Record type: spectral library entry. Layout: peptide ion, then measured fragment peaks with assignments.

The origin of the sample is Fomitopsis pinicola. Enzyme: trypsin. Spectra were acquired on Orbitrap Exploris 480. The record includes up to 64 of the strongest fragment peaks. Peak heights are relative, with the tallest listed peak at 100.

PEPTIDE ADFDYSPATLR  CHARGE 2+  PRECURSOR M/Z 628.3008
120.081   100% <imm(F)>
129.102   4%
130.086   2%
131.081   2%
136.076   6% <imm(Y)>
141.066   2%
147.113   3%
159.077   13% <a2>
169.133   32%
169.150   2%
175.119   4% <y1>
187.071   3% <b2>
197.128   20%
204.134   8%
214.159   2%
226.534   10%
226.566   12%
229.099   2%
235.107   3%
251.101   2%
261.124   3%
263.104   4%
286.121   2%
288.203   1% <y2>
304.129   3%
306.145   5% <a3>
335.175   3%
337.185   3%
360.192   3%
403.199   3%
414.217   3%
429.211   2%
432.227   35%
432.296   3%
434.221   2%
465.762   1%
475.244   17%
490.270   2%
500.251   4%
503.264   7%
514.285   5%
518.264   3%
557.340   10% <y5>
590.299   11%
644.372   10% <y6>
735.358   2%
746.373   2%
753.359   36%
807.434   9% <y7>
852.429   15%
922.456   8% <y8>
949.480   22%
1069.510   2%
Confidence in the match: firm, 99%